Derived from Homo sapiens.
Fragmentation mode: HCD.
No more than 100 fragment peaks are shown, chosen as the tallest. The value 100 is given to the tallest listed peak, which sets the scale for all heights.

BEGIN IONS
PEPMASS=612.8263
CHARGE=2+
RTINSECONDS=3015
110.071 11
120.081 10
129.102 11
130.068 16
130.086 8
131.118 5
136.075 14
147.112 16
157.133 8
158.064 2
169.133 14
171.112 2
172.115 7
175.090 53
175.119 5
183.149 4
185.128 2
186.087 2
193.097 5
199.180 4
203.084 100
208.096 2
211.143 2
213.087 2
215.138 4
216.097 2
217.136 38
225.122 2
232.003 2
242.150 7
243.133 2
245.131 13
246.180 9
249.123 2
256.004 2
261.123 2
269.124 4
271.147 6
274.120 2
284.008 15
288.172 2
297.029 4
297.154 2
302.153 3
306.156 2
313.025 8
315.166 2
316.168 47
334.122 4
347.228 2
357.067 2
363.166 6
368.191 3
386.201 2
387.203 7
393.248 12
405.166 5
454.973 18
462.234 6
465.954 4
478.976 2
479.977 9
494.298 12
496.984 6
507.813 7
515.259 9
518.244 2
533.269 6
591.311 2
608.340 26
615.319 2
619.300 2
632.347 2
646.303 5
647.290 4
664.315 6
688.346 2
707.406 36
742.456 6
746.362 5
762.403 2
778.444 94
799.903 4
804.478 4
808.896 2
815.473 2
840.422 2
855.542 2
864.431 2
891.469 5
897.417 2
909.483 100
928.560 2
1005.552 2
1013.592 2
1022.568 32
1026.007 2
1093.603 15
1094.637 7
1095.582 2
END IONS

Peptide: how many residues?
Peptide length = 11 residues.

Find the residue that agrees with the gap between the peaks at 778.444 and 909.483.
Here the gap is 131.039, a match for methionine (M) with its residue mass of 131.040.

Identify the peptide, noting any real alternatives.
MAIMAVNTFVK (prob. 0.99)

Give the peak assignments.
m/z 147.112: y1+
m/z 246.180: y2+
m/z 393.248: y3+
m/z 494.298: y4+
m/z 608.340: y5+
m/z 707.406: y6+
m/z 778.444: y7+
m/z 909.483: y8+
m/z 1022.568: y9+
m/z 1093.603: y10+
m/z 203.084: b2+
m/z 316.168: b3+
m/z 518.244: b5+
m/z 129.102: y1-H2O+
m/z 130.086: y1-NH3+
m/z 591.311: y5-NH3+
m/z 891.469: y8-H2O+
m/z 175.090: a2+
m/z 288.172: a3+
m/z 157.133: internal AI-CO
m/z 171.112: internal AV
m/z 185.128: internal AI
m/z 216.097: internal NT
m/z 217.136: internal IM-CO
m/z 245.131: internal IM
m/z 249.123: internal TF
m/z 297.154: internal VNT-H2O
m/z 302.153: internal MAV
m/z 315.166: internal VNT
m/z 363.166: internal NTF
m/z 386.201: internal AVNT
m/z 387.203: internal AIMA
m/z 462.234: internal VNTF
m/z 120.081: imm(F)

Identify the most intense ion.
The ion y8+ gives the peak at m/z 909.483; it corresponds to the last 8 residues (MAVNTFVK), charge 1+.

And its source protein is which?
AP-1 complex subunit beta-1 (AP1B1, Q10567), residues 83 to 93.

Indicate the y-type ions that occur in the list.
y1, y2, y3, y4, y5, y6, y7, y8, y9 and y10.

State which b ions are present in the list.
b2, b3 and b5.